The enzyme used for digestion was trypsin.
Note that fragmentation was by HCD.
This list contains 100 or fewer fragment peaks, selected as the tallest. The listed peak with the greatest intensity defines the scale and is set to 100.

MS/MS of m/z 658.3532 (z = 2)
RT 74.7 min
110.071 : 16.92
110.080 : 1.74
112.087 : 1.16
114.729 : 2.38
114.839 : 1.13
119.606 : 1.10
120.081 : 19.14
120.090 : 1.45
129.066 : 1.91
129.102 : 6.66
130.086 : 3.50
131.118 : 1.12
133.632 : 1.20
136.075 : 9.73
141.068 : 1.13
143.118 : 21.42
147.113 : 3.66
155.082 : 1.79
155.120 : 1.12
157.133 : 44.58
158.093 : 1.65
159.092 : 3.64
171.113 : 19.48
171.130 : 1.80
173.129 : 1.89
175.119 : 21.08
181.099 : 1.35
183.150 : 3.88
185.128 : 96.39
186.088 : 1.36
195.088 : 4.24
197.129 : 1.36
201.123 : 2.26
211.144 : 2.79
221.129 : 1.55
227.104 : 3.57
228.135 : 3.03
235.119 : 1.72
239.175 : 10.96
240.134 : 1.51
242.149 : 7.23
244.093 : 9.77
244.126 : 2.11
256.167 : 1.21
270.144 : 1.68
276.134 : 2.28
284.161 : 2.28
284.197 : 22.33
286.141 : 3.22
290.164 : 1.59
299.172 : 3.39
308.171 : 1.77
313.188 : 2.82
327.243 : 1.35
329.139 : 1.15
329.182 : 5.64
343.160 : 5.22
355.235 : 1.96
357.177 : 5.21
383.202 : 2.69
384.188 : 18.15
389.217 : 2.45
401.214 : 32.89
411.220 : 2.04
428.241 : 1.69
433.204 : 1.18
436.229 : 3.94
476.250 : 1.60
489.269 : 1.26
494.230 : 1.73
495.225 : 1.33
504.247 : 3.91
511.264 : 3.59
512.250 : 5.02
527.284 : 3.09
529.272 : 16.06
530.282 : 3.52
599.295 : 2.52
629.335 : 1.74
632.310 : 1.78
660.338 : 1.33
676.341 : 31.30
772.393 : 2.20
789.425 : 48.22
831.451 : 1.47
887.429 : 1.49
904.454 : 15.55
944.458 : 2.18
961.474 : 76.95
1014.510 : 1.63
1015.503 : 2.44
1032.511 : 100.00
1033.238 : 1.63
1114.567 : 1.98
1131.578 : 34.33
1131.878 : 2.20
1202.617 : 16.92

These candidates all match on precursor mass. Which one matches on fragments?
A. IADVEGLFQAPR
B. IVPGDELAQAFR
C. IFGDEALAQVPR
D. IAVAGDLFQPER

Final answer: D, IAVAGDLFQPER. Matches among the b and y ions: 4 for A, 2 for B, 3 for C and 14 for D.

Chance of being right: 99%
Assignments: 112.087 -> Imm-R-NH3, 120.081 -> Imm-F, 129.066 -> AG internal, 143.118 -> AV-CO internal, 157.133 -> a2, 158.093 -> y1-NH3, 171.113 -> AV internal, 175.119 -> y1, 185.128 -> b2, 227.104 -> PE internal, 228.135 -> VAG internal, 242.149 -> AVA internal, 244.093 -> AGD internal, 276.134 -> FQ internal, 284.197 -> b3, 286.141 -> GDL internal, 299.172 -> AVAG internal, 343.160 -> VAGD internal, 355.235 -> b4, 357.177 -> AGDL internal, 383.202 -> y3-H2O, 384.188 -> y3-NH3, 389.217 -> LFQ internal, 401.214 -> y3, 504.247 -> DLFQ internal, 511.264 -> y4-H2O, 512.250 -> y4-NH3, 527.284 -> b6, 529.272 -> y4, 676.341 -> y5, 772.393 -> y6-NH3, 789.425 -> y6, 887.429 -> y7-NH3, 904.454 -> y7, 961.474 -> y8, 1014.510 -> y9-H2O, 1032.511 -> y9, 1131.578 -> y10, 1202.617 -> y11